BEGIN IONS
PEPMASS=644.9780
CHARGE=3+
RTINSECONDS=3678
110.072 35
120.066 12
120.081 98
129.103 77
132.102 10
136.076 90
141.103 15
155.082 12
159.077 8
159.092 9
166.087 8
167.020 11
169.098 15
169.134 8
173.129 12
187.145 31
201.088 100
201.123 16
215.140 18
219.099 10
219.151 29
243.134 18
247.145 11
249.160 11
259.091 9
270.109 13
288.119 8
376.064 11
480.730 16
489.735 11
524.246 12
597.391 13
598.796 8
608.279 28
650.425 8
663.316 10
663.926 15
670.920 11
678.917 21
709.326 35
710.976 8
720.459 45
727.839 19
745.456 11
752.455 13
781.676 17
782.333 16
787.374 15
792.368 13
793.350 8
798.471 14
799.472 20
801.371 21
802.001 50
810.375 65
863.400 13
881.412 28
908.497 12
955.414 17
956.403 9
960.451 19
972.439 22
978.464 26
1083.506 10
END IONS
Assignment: GTEVHTDTNKIEEFLEA
Probability: 99%
Mods: none; Monoisotopic mass: 1931.9113 Da; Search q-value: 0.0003; Species: Homo sapiens; Observed mass: 1931.912 Da; Residues the ladder does not order: G1-T2, V4-H5, T6-N9, E16-A17
Peak labels: {"110.072": "imm. H", "120.081": "imm. F", "159.077": "b2", "201.088": "y2-H2O", "219.099": "y2", "270.109": "b3-H2O", "288.119": "b3", "524.246": "b5", "598.796": "b11++", "663.316": "b12++", "727.839": "b13++", "792.368": "b14-H2O++", "801.371": "b14++", "955.414": "b9", "1083.506": "b10"}
Likely also present: VFGPDKKLKLSILYPATTGRNFD (4+, m/z 645.86): b2 247.145, y5 608.279, y6 709.326, y7 810.375, y8 881.412, y9 978.464

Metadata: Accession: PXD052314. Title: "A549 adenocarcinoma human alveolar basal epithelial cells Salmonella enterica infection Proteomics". Organisms in this study: Escherichia coli and Homo sapiens. Keep in mind that nobody digested this sample with a protease before measuring it. Acquisition: HCD on Orbitrap Exploris 480.